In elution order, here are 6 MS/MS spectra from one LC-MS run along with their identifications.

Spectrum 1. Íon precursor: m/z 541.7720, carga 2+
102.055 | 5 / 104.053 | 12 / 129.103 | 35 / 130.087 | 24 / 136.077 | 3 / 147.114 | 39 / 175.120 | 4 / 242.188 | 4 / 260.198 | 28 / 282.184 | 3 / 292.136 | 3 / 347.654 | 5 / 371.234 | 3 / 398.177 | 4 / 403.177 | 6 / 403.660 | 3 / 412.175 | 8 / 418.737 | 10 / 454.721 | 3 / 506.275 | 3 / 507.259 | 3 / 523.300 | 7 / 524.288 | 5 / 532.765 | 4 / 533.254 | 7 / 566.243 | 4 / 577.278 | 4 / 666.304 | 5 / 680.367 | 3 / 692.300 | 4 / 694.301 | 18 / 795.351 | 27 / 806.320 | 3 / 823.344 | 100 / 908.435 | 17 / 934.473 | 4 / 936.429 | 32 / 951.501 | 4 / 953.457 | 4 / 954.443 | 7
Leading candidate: MDRYQELK
Confidence: high, 99%
PTMs: none; Precursor mass error: +6.3 ppm; Protein: Acetyl-CoA carboxylase, carboxyltransferase component (SAMN02745219_00002, A0A1M6A4P3); Observed mass: 1081.529 Da
Annotation: imm E (102.055), imm M (104.053), y1-H2O (129.103), y1-NH3 (130.087), imm Y (136.077), y1 (147.114), y2-H2O (242.188), y2 (260.198), b5++ (347.654), y3-H2O (371.234), b3 (403.177), b6-NH3++ (403.660), b6++ (412.175), y6++ (418.737), prec-H2O++ (532.765), prec-NH3++ (533.254), b4 (566.243), RYQE internal (577.278), a5 (666.304), y5 (680.367), b5 (694.301), a6 (795.351), b6-NH3 (806.320), b6 (823.344), a7 (908.435), y7-NH3 (934.473), b7 (936.429), y7 (951.501)

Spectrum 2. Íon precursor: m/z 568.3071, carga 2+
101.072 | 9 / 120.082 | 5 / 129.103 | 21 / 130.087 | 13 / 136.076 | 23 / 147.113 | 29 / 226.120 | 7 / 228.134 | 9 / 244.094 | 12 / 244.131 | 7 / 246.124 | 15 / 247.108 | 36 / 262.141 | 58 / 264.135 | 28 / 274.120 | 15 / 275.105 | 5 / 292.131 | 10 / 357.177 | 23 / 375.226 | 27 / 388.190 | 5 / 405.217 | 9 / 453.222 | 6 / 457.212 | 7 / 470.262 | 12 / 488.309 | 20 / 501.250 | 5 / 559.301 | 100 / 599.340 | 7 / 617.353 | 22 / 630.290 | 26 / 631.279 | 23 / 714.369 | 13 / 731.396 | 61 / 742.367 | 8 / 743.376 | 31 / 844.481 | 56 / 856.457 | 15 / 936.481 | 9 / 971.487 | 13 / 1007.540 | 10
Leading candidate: QYLNELIDK
Confidence: high, 99%
PTMs: none; Precursor mass error: +6.6 ppm; Protein: NADPH-dependent glutamate synthase beta chain (SAMN02745219_00786, A0A1M6CWT1); Observed mass: 1134.600 Da
Annotation: a1 (101.072), y1-H2O (129.103), y1-NH3 (130.087), imm Y (136.076), y1 (147.113), LN internal (228.134), NE internal (244.094), y2-H2O (244.131), y2 (262.141), a2 (264.135), b2-H2O (274.120), b2-NH3 (275.105), b2 (292.131), LNE internal (357.177), y3 (375.226), b3-NH3 (388.190), b3 (405.217), LNEL internal (470.262), y4 (488.309), b4-H2O (501.250), prec-H2O++ (559.301), y5-H2O (599.340), y5 (617.353), b5-H2O (630.290), b5-NH3 (631.279), y6-NH3 (714.369), y6 (731.396), b6-H2O (743.376), y7 (844.481), b7-H2O (856.457), b8-H2O (971.487), y8 (1007.540)

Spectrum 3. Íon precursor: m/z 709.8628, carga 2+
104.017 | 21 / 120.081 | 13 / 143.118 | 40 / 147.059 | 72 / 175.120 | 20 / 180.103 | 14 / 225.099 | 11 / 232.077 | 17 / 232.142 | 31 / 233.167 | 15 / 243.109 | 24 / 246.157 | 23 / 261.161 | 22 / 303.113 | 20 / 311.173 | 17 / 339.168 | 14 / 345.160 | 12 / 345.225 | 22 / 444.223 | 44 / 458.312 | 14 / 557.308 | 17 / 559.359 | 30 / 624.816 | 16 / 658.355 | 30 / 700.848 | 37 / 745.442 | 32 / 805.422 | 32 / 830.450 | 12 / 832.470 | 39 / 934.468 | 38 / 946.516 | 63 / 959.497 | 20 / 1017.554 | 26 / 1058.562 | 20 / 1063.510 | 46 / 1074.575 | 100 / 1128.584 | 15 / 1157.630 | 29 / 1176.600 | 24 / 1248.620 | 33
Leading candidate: GIC[+71.0371]GANSWTIVAR
Confidence: fairly high, 90%
PTMs: propionamide on C3; Precursor mass error: -1.8 ppm; Observed mass: 1417.711 Da
Annotation: a2 (143.118), y1 (175.120), C[+71.0371]G internal (232.077), y2 (246.157), C[+71.0371]GA internal (303.113), b3 (345.160), y3 (345.225), y4 (458.312), y5 (559.359), y11++ (624.816), y6 (745.442), y7 (832.470), y8 (946.516), y9 (1017.554), y10 (1074.575), y11 (1248.620)
Further peaks fit a co-eluting peptide: QNIEEFTLPDGR, 2+, precursor 709.85. Ions: y2 (232.142), b2 (243.109), y4 (444.223), y5 (557.308), y6 (658.355), y7 (805.422), y8 (934.468), y9 (1063.510), y10 (1176.600)

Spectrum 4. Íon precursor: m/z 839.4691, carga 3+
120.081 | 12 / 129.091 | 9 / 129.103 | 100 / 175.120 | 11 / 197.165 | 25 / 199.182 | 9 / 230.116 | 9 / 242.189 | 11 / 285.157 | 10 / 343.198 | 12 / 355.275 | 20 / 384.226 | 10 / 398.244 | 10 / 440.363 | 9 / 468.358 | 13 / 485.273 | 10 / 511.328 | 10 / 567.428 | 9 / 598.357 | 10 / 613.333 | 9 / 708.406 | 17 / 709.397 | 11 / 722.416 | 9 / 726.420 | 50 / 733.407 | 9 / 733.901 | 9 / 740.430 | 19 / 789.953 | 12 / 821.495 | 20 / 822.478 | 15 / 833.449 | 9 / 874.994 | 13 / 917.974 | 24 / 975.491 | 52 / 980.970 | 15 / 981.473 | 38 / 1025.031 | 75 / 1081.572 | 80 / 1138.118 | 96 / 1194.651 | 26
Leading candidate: KIIIVDTTLRDGEQTAGVVFANR
Confidence: fairly high, 90%
PTMs: none; Precursor mass error: +3.8 ppm; Protein: Homocitrate synthase (nifV, A0A6N7IQ17); Observed mass: 2515.385 Da
Annotation: imm F (120.081), y1 (175.120), QT internal (230.116), b2 (242.189), b3 (355.275), a4 (440.363), b4 (468.358), b5 (567.428), y17++ (917.974), y18++ (975.491), y19++ (1025.031), y20++ (1081.572), y21++ (1138.118), y22++ (1194.651)

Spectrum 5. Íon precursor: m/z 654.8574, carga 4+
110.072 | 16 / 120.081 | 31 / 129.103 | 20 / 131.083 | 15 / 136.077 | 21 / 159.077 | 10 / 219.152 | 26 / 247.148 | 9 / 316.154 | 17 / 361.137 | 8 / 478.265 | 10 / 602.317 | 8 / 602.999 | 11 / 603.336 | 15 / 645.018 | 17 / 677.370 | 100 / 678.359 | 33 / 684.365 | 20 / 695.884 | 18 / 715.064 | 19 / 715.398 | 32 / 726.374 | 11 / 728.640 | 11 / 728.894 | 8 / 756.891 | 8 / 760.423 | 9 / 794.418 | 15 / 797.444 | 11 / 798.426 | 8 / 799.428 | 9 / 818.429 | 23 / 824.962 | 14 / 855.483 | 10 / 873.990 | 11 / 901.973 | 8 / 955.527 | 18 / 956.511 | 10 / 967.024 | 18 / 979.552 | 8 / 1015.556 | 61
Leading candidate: GTSDILPGEVEKWQYLEQVIRR
Confidence: fairly high, 90%
PTMs: none; Precursor mass error: +11.4 ppm; Protein: Histidine--tRNA ligase (hisS, A0A1M6IEE6); Observed mass: 2615.400 Da
Annotation: a2 (131.083), imm Y (136.077), b2 (159.077), SDI internal (316.154), b4 (361.137), y15+++ (645.018), y16+++ (677.370), b7 (684.365), y10++ (695.884), y17+++ (715.064), y17+++ isotope (715.398), y13++ (873.990), y15++ (967.024), y16++ (1015.556)

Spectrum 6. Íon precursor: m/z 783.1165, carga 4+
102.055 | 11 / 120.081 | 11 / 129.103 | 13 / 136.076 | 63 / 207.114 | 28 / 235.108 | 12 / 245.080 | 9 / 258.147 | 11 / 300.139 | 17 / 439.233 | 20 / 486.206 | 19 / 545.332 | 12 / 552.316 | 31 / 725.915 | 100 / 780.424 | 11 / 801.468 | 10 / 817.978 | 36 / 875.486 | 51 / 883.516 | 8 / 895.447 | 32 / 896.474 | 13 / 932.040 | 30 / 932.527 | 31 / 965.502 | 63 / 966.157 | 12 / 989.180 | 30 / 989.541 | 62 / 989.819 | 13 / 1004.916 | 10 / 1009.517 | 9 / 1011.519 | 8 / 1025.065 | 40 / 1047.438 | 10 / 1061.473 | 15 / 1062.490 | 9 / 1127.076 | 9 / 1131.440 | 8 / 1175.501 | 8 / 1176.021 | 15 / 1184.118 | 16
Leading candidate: DTDRDFFM[+15.9949]SAEEAKEYGIIDEVLTYR
Confidence: fairly high, 90%
PTMs: oxidation on M8; Precursor mass error: +2.7 ppm; Protein: ATP-dependent Clp protease proteolytic subunit (clpP, A0A1M6IYQ1); Observed mass: 3128.437 Da
Annotation: imm E (102.055), imm F (120.081), imm Y (136.076), y3 (439.233), y4 (552.316), y6 (780.424), y7 (895.447), b17++ (1004.916), b18++ (1061.473), b9 (1131.440), b20++ (1175.501)

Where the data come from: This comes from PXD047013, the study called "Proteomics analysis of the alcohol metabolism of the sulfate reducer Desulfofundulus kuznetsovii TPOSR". organism=Desulfofundulus sp. TPOSR. The protease used was trypsin. Instrument: Orbitrap Exploris 480 (fragmentation by HCD).